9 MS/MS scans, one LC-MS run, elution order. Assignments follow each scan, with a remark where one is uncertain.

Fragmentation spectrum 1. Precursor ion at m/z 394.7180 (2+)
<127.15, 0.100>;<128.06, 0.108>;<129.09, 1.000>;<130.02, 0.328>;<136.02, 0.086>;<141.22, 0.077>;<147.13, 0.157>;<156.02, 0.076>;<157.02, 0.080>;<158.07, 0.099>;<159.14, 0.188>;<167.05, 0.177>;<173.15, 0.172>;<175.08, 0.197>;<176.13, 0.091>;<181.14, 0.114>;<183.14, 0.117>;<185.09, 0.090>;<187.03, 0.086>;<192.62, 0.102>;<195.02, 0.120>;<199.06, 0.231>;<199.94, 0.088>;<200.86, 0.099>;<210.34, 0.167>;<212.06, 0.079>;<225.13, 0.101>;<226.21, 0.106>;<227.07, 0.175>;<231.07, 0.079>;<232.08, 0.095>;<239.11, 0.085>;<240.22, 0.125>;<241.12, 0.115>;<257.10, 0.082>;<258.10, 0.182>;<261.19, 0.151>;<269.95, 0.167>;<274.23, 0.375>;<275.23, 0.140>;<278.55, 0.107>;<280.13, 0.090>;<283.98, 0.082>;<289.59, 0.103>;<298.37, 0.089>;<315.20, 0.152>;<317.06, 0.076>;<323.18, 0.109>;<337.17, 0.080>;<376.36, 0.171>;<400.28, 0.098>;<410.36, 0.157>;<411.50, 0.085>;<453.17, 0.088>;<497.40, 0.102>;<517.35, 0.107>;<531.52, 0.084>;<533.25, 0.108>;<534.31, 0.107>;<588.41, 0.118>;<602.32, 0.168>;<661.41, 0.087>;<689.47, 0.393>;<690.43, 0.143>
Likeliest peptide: VSAQEVR, 0.25 or KENAAQK, 0.10 or VTAQDVR, 0.05 or another sequence or form, 0.60
The fragments do not clearly separate these candidates.
Observed mass: 787.421 Da
Matched peaks under the best match:
y(1): 175.08
y(2): 274.23
y(5): 602.32
y(6): 689.47
b(2): 187.03
b(3): 258.10
y(1)-NH3: 158.07
b(3)-H2O: 240.22
a(2): 159.14
y(6) 13C: 690.43

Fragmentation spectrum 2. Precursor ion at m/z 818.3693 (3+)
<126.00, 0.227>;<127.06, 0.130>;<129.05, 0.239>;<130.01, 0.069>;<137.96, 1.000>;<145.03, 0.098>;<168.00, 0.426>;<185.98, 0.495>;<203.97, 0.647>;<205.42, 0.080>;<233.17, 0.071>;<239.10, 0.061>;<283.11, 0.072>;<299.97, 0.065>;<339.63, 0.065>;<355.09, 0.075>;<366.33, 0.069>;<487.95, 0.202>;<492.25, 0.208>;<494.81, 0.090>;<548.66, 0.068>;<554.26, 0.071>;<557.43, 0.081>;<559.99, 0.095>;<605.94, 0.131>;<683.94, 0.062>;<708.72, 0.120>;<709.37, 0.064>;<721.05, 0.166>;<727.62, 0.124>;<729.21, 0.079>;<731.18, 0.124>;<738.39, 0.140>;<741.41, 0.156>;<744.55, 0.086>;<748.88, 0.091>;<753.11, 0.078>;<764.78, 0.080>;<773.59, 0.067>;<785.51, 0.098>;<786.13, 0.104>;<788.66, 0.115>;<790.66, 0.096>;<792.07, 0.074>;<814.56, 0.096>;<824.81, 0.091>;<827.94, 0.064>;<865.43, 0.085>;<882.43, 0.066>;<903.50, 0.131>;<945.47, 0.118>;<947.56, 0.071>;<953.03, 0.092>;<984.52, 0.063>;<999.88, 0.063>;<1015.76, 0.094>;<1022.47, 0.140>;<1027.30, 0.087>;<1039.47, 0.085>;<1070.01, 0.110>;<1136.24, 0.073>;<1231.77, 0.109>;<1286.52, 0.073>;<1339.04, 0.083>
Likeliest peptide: no confident match
Observed mass: 2452.086 Da

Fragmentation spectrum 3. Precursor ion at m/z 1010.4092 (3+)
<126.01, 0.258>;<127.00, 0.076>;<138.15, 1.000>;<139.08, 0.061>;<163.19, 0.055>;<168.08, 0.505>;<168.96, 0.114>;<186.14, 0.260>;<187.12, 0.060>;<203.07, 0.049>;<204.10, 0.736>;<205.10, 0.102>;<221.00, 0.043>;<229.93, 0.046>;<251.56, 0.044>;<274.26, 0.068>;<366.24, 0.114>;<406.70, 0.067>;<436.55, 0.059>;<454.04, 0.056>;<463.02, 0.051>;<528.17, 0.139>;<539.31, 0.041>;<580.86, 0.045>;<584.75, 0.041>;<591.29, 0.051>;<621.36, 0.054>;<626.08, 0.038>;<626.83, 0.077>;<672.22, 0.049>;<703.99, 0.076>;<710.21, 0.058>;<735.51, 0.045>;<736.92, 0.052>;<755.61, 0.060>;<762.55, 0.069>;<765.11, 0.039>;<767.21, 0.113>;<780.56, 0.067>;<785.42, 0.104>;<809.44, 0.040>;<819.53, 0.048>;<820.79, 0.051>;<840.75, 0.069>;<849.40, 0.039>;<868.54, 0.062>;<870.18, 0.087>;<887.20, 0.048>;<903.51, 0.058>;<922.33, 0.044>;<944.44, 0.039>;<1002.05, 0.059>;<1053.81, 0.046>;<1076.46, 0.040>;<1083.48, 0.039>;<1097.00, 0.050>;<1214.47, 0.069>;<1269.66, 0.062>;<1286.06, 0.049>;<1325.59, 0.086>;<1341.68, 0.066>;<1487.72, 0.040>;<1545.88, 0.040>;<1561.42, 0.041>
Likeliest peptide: not identified
Observed mass: 3028.206 Da

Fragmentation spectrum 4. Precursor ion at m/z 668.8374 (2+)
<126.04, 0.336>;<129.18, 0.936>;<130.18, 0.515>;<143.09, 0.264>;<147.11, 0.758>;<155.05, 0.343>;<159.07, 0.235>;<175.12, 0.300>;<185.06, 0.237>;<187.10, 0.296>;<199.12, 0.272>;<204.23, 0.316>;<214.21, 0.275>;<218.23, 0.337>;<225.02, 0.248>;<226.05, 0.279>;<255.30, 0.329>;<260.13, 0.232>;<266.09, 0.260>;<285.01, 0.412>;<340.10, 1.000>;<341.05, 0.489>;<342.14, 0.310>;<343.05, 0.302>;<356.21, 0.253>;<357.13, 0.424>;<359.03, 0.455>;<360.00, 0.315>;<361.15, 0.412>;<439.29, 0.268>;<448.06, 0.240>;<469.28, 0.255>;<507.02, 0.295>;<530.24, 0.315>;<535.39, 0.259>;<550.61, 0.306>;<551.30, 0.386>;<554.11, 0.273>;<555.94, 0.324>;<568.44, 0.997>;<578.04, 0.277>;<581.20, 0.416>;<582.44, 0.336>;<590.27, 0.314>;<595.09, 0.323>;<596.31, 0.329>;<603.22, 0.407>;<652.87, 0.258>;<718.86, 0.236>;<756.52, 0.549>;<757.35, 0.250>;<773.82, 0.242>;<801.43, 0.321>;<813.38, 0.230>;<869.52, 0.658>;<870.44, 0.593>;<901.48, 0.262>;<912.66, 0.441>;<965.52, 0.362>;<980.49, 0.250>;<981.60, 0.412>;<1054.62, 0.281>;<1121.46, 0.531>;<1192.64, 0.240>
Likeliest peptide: MAHQLGHNLGMK, 0.95
PTMs: none | Observed mass: 1335.660 Da | Order not shown by the fragments: A2-H3, G6-N8, L9-M11
Matched peaks:
y(1): 147.11
y(4): 448.06
y(7): 756.52
y(8): 869.52
y(11)²⁺: 603.22
b(3): 340.10
b(5): 581.20
y(1)-H2O: 129.18
y(2)-H2O: 260.13
y(9)-NH3: 980.49
b(2)-H2O: 185.06
a(2): 175.12

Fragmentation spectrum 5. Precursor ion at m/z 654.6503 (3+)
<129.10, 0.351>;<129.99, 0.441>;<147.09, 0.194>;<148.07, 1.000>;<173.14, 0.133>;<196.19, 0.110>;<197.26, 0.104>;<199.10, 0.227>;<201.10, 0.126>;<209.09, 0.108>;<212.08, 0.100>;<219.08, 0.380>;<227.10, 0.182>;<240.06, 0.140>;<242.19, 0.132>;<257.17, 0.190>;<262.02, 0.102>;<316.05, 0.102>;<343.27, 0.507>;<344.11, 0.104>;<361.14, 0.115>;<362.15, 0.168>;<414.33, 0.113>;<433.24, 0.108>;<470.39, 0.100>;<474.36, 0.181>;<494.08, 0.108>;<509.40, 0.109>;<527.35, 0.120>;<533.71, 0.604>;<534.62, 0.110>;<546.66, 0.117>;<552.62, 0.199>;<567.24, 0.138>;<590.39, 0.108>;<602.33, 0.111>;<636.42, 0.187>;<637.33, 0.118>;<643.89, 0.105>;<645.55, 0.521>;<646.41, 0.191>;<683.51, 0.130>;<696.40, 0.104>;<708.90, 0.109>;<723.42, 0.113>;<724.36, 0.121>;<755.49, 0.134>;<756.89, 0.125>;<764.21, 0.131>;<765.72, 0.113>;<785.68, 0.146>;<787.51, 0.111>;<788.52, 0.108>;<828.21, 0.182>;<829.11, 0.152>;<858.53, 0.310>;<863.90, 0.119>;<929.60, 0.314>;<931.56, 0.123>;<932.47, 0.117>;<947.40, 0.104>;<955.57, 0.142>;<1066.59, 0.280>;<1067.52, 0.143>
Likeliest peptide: no reliable match
Observed mass: 1960.929 Da

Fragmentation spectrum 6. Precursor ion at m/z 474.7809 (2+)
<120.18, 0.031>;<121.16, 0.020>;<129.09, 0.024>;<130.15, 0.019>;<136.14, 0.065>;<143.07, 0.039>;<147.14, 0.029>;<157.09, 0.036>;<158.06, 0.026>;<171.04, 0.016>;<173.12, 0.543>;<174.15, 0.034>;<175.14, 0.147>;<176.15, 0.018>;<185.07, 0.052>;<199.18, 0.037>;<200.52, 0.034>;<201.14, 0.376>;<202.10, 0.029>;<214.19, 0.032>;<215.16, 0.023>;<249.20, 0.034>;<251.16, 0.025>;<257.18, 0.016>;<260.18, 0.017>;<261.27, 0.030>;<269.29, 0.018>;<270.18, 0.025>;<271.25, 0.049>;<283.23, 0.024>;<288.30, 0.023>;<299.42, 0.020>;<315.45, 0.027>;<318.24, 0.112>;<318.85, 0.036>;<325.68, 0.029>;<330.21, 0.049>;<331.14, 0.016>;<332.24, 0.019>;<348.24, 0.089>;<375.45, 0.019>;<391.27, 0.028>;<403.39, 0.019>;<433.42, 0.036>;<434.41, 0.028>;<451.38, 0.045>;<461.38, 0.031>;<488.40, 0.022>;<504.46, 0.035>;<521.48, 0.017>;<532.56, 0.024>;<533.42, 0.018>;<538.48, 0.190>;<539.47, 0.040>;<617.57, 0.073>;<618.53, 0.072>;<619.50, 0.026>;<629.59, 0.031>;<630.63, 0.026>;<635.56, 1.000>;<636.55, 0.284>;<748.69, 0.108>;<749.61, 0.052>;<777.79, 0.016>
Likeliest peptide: SLIPSYIR, 0.95
PTMs: none | Observed mass: 947.547 Da | Order not shown by the fragments: S1-L2
Matched peaks:
y(1): 175.14
y(2): 288.30
y(3): 451.38
y(4): 538.48
y(5): 635.56
y(5)²⁺: 318.24
y(6): 748.69
b(2): 201.14
y(3)-H2O: 433.42
a(2): 173.12
immonium Y: 136.14
y(4) 13C: 539.47
y(5) 13C: 636.55
y(6) 13C: 749.61

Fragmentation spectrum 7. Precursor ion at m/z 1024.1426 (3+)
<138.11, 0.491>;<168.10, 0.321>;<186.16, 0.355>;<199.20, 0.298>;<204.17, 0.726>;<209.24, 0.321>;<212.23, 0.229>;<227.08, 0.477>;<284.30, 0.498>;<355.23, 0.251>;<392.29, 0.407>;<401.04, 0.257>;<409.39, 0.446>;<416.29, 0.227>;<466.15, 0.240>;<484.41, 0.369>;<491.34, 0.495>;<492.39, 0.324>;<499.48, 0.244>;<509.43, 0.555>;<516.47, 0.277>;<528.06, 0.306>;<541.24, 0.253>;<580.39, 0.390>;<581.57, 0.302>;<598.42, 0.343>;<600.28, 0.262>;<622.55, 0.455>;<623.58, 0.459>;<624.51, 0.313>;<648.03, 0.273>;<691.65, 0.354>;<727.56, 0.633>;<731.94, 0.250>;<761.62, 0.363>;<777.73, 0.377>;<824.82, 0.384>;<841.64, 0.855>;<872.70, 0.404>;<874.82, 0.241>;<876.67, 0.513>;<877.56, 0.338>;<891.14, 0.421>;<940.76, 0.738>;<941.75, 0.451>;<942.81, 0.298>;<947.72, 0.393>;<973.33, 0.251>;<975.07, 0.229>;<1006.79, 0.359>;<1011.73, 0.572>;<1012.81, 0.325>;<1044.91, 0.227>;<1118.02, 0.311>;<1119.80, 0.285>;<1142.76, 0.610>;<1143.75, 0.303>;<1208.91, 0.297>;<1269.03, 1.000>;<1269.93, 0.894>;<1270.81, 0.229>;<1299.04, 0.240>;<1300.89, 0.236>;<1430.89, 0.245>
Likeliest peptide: none found
Observed mass: 3069.406 Da

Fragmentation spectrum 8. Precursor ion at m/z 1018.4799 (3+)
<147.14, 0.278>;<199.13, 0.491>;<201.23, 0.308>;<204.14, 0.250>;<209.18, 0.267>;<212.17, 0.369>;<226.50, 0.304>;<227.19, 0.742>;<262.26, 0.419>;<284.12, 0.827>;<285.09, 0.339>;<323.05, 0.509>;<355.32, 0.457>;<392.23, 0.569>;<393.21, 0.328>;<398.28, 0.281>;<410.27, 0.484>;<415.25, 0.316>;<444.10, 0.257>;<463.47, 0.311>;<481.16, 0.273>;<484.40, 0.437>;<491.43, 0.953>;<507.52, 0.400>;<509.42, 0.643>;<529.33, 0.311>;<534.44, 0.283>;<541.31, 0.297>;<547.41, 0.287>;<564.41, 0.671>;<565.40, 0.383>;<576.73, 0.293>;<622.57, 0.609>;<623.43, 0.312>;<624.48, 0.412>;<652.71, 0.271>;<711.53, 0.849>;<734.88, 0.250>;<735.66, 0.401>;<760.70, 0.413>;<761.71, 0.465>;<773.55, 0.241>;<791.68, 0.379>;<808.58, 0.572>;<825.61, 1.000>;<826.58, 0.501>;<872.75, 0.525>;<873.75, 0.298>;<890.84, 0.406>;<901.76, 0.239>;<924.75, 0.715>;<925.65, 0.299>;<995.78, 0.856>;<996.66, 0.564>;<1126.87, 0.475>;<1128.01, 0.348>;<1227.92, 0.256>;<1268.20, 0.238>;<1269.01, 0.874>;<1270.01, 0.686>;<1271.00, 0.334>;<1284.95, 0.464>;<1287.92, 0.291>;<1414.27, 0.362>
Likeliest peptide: EPNSVLLHPNGGAPEGAEGTMAVNFGNMDK, 0.90
PTMs: none | Observed mass: 3052.418 Da | Order not shown by the fragments: E1-P2, N3-H8, P9-E18, N27-M28
Matched peaks:
y(1): 147.14
y(2): 262.26
y(4): 507.52
y(5): 564.41
y(6): 711.53
y(7): 825.61
y(8): 924.75
y(9): 995.78
y(10): 1126.87
y(11): 1227.92
y(12): 1284.95
y(28)²⁺: 1414.27
b(2): 227.19
b(8): 890.84
y(5)-NH3: 547.41
b(2)-H2O: 209.18
y(7) 13C: 826.58
y(8) 13C: 925.65
y(9) 13C: 996.66
y(10) 13C: 1128.01

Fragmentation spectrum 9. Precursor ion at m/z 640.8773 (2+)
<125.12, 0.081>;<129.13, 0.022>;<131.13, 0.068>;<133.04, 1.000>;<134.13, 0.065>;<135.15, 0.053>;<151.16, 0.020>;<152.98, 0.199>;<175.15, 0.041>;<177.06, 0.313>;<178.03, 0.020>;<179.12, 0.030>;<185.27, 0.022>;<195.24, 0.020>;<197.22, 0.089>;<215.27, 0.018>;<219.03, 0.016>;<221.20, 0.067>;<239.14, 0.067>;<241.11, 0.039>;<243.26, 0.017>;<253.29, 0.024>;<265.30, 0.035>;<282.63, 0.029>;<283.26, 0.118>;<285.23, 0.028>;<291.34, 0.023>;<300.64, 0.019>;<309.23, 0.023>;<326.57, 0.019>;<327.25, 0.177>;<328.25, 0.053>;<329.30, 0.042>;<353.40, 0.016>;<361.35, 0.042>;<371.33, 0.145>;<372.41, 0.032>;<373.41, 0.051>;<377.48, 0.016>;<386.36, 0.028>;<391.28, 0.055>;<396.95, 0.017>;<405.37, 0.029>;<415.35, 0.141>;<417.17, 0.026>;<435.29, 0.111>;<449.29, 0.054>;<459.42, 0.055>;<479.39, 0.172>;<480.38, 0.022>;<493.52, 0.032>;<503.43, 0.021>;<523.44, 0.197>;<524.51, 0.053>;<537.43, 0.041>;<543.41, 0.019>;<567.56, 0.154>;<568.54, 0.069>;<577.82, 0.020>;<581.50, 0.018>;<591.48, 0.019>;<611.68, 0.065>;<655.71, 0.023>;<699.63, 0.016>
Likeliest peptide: no reliable match
Observed mass: 1279.740 Da

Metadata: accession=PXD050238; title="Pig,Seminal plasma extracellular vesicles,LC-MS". Sample organism: Sus scrofa domesticus. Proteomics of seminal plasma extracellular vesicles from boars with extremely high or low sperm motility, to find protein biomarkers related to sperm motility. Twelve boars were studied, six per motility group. Conditions of this sample: strain: Yorkshire; material: seminal plasma extracellular vesicles; extract: ultracentrifugation-isolated vesicles, urea lysis, FASP trypsin digest. Proteolytic enzyme: trypsin. The instrument in this experiment was Orbitrap Fusion; ions were fragmented by HCD. Fragment masses are of low resolution, good to about 0.5 m/z.